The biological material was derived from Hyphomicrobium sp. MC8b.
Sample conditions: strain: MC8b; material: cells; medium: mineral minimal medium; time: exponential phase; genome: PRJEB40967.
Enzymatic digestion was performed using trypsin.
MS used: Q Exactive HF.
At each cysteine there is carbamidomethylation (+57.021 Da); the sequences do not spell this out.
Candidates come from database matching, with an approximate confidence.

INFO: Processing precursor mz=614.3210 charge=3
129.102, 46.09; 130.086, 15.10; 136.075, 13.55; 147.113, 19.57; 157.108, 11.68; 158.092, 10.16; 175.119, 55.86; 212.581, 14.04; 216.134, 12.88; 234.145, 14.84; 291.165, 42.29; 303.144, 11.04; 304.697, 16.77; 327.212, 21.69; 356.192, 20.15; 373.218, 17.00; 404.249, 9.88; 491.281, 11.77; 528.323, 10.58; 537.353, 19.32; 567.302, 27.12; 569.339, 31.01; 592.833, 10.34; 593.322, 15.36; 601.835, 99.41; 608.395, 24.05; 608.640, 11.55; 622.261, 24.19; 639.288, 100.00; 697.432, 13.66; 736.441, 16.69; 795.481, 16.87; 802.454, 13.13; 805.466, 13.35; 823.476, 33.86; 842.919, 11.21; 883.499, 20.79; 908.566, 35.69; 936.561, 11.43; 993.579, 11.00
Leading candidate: RGFYDYRGEKPVPTR
Match confidence: 99%
Other candidates: -
PTMs: none
Cleavages seen: 7 of 14
Observed mass: 1839.941 Da
Residues whose order the peaks leave open: G2-D5, Y6-R7, G8-E9, P11-V12, P13-T14
Ion assignments:
129.102, 46.09 [n/a]; 130.086, 15.10 [n/a]; 136.075, 13.55 [imm. Y]; 147.113, 19.57 [n/a]; 157.108, 11.68 [y1-18]; 158.092, 10.16 [y1-17]; 175.119, 55.86 [y1]; 212.581, 14.04 [n/a]; 216.134, 12.88 [n/a]; 234.145, 14.84 [n/a]; 291.165, 42.29 [n/a]; 303.144, 11.04 [n/a]; 304.697, 16.77 [n/a]; 327.212, 21.69 [n/a]; 356.192, 20.15 [y3-17]; 373.218, 17.00 [y3]; 404.249, 9.88 [n/a]; 491.281, 11.77 [n/a]; 528.323, 10.58 [n/a]; 537.353, 19.32 [n/a]; 567.302, 27.12 [n/a]; 569.339, 31.01 [y5]; 592.833, 10.34 [y10-18^2]; 593.322, 15.36 [y10-17^2]; 601.835, 99.41 [y10^2]; 608.395, 24.05 [n/a]; 608.640, 11.55 [precursor-17^3]; 622.261, 24.19 [b5-17]; 639.288, 100.00 [b5]; 697.432, 13.66 [y6]; 736.441, 16.69 [n/a]; 795.481, 16.87 [n/a]; 802.454, 13.13 [n/a]; 805.466, 13.35 [n/a]; 823.476, 33.86 [n/a]; 842.919, 11.21 [y14^2]; 883.499, 20.79 [y8]; 908.566, 35.69 [n/a]; 936.561, 11.43 [n/a]; 993.579, 11.00 [n/a]